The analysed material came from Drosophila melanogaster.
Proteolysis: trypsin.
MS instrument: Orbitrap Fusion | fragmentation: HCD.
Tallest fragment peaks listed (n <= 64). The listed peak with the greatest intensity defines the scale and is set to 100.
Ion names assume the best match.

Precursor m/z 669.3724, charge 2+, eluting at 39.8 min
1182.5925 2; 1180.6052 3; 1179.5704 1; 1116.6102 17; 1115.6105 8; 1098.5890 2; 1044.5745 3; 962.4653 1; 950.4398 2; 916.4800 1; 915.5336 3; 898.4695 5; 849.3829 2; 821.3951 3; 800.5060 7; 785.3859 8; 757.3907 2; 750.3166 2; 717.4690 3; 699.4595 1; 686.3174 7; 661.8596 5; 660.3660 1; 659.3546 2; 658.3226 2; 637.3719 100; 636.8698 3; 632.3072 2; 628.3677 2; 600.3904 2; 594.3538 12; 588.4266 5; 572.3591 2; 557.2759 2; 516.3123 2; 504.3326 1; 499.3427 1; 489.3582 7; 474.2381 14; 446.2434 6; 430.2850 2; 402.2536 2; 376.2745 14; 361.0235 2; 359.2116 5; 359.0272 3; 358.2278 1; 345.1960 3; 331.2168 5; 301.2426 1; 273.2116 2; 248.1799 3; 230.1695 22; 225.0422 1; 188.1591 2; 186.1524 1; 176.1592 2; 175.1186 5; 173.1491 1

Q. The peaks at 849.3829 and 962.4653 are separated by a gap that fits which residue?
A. The distance between the peaks is 113.0824, which fits the residue mass of leucine or isoleucine (L/I), 113.0841.

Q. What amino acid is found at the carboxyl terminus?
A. Lysine, written K.

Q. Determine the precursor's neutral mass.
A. 1336.730 Da, found by subtracting 1.00728 from the m/z and multiplying the difference by 2.

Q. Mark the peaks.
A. p-CH4SO++ = 637.37, tag ion = 230.17, b2+ = 474.24, y1+ = 376.27, b5-CH4SO+ = 785.39, b4-CH4SO+ = 686.32, y2+ = 489.36, y5-CH4SO+ = 800.51, a2+ = 446.24, b1+ = 359.21, b6-CH4SO+ = 898.47, y3+ = 588.43, a1+ = 331.22, y4+ = 717.47, y6-CH4SO+ = 915.53, b3-CH4SO+ = 557.28, b4+ = 750.32, b5+ = 849.38, y4-H2O+ = 699.46, p-H2O++ = 660.37, b6+ = 962.47

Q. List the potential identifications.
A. (tmt)-EDM(ox)EVLK(tmt), probability 99%

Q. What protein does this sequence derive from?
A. 4-hydroxyphenylpyruvate dioxygenase (Hpd, Q9VPF3), residues 311 to 317.